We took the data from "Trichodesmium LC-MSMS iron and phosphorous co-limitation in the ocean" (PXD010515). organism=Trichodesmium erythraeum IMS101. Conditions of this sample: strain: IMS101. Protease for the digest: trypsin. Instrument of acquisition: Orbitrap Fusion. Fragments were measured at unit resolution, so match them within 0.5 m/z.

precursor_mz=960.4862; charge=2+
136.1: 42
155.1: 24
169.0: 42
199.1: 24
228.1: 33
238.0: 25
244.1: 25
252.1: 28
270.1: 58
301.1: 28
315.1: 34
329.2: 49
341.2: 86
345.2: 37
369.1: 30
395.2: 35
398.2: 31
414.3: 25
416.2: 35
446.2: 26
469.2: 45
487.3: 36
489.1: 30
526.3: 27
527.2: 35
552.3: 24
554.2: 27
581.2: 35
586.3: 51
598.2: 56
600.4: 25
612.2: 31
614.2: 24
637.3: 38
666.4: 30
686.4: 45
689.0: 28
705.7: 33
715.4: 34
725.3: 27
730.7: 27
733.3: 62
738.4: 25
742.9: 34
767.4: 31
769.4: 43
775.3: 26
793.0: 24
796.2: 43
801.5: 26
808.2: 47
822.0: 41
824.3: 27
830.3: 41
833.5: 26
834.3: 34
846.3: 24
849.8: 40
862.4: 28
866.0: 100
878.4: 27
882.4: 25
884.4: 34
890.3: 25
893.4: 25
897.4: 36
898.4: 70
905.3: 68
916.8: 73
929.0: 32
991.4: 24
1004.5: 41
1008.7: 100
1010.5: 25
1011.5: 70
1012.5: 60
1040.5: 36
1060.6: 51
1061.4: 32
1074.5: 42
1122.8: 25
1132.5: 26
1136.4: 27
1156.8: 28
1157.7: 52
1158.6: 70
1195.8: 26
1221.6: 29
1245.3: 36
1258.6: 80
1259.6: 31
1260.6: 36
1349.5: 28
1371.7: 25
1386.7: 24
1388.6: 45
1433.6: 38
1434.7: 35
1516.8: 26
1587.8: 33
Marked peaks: y3 +GLR at 345.2, y4 +A at 416.2, y5 +A at 487.3, y7 +AQ at 686.4, y8 +M[Oxidation] at 833.5, y10 +LQ at 1074.5, y11 +F at 1221.6, b2 +AP at 169.0, b3 +T at 270.1, b4 +A at 341.2, b5 +Q at 469.2, b6 +E at 598.2, b8 +TF at 846.3, b13 at 1433.6, y4-H2O at 398.2, b3-H2O at 252.1, b6-NH3 at 581.2, b13 M+1 at 1434.7
Top hit: APTAQETFLQM[Oxidation]AQAAGLR, 0.99
Modifications: oxidation on M11
Chemical formula: C82H134N24O27S
Calculated mass: 1918.9571 Da
Precursor error: +0.4 ppm
Matched intensity: 19%
Cleavages seen: 12 of 17
Source protein: Protein translocase subunit SecY (secY, Q110C5)